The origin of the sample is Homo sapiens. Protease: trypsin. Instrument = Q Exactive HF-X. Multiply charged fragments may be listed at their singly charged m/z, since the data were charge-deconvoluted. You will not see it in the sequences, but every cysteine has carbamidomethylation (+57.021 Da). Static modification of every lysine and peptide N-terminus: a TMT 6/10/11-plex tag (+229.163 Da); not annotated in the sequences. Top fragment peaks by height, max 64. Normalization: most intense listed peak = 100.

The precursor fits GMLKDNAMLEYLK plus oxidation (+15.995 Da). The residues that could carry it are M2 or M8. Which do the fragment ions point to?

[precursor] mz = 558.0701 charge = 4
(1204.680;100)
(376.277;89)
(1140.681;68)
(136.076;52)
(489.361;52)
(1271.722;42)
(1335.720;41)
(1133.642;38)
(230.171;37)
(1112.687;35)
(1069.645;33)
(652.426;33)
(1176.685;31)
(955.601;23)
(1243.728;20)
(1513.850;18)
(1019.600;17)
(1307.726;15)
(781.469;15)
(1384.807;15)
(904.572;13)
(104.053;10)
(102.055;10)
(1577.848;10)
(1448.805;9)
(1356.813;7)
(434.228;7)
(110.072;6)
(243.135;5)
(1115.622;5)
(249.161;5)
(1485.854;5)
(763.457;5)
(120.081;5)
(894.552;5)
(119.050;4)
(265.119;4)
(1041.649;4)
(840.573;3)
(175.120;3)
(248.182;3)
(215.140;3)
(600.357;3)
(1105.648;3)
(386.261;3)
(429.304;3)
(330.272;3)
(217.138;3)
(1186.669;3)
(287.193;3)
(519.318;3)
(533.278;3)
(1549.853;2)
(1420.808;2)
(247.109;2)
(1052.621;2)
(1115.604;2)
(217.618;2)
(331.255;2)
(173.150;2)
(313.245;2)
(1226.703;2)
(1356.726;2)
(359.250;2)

Take b(5) at 1019.600, b(6) at 1133.642 and b(7) at 1204.680: this evidence fits M2 and not M8. The position is M2, as in GM[+15.9949]LKDNAMLEYLK.

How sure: high
Ions assigned: Imm-E 102.055 | Imm-M 104.053 | Imm-Y 136.076 | internal-LE-CO 215.140 | intact tag 230.171 | internal-LE 243.135 | b(1) 287.193 | y(1)-NH3 359.250 | y(1) 376.277 | b(2) 434.228 | y(2) 489.361 | a(3) 519.318 | y(3) 652.426 | y(4)-H2O 763.457 | y(4) 781.469 | b(4)-CH4SO 840.573 | y(5) 894.552 | b(4) 904.572 | b(5)-CH4SO 955.601 | b(5) 1019.600 | b(6)-CH4SO 1069.645 | a(6) 1105.648 | b(6)-H2O 1115.622 | b(6) 1133.642 | b(7)-CH4SO 1140.681 | a(7) 1176.685 | b(7)-H2O 1186.669 | b(7) 1204.680 | b(8)-CH4SO 1271.722 | a(8) 1307.726 | b(8) 1335.720 | b(9)-CH4SO 1384.807 | a(9) 1420.808 | b(9) 1448.805 | b(10)-CH4SO 1513.850 | a(10) 1549.853 | b(10) 1577.848